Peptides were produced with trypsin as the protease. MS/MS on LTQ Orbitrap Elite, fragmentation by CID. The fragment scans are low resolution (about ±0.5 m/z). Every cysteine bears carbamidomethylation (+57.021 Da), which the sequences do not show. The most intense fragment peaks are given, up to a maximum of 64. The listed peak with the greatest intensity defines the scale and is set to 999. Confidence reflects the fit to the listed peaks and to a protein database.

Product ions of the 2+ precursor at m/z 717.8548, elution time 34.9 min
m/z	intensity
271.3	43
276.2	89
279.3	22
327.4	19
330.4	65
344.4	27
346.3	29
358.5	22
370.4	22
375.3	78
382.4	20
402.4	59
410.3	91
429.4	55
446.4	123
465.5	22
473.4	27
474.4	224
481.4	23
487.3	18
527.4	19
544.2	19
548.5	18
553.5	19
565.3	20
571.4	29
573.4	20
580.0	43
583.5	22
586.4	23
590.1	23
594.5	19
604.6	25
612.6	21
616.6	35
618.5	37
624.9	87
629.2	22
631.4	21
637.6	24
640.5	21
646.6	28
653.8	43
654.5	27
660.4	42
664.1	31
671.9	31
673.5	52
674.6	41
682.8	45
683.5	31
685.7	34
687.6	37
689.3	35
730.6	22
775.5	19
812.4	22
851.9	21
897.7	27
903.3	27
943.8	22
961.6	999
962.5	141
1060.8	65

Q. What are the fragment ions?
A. 660.4 (y6), 961.6 (y9), 481.4 (y9(2+)), 276.2 (b3), 375.3 (b4), 474.4 (b5), 571.4 (b6), 775.5 (b8), 553.5 (b6-H2O), 446.4 (a5), 962.5 (y9+i)

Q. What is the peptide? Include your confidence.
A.
1. GAM[+15.9949]VVPGM[+15.9949]QQLGSK - 98%

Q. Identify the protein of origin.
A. histone acetyltransferase (nej, M9MS40), residues 158 to 171.